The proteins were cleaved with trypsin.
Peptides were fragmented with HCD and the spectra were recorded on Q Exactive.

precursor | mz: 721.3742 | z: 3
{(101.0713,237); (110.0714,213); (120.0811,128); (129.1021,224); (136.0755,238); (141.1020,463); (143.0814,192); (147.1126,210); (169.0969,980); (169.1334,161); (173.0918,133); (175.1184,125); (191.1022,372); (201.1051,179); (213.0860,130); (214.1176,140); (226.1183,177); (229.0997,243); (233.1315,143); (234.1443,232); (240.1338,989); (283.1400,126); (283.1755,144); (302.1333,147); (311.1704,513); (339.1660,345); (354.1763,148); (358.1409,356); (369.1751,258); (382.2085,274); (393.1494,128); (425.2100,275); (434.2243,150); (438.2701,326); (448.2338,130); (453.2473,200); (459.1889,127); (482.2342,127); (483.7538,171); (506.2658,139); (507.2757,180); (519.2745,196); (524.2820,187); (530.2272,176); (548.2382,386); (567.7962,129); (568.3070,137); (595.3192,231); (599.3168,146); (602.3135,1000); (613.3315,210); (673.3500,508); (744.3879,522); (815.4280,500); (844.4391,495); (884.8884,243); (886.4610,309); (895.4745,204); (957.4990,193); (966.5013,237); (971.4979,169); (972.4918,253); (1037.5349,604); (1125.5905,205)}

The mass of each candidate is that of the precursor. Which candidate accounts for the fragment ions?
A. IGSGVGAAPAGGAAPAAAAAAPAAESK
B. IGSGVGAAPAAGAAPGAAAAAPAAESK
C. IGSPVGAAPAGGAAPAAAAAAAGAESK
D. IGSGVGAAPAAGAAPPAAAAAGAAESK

Chosen: A (IGSGVGAAPAGGAAPAAAAAAPAAESK). b and y ions with a match: 13 for A, 10 for B, 3 for C and 4 for D.

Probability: 0.90
Interpreted peaks: 129.1021 -> y1-H2O, 147.1126 -> y1, 173.0918 -> y3-H2O 2+, 214.1176 -> int. GVG, 226.1183 -> int. PAG, 234.1443 -> y2, 240.1338 -> b3-H2O, 283.1400 -> int. PAGG, 311.1704 -> int. AAPA, 354.1763 -> int. PAGGA, 369.1751 -> int. PAAE, 382.2085 -> int. PAAAA, 434.2243 -> y4, 453.2473 -> b6-H2O, 524.2820 -> b7-H2O, 595.3192 -> b8-H2O, 602.3135 -> y6, 613.3315 -> b8, 673.3500 -> y7, 744.3879 -> y8, 815.4280 -> y9, 886.4610 -> y10, 957.4990 -> y11, 966.5013 -> b13, 1037.5349 -> b14, 1125.5905 -> y13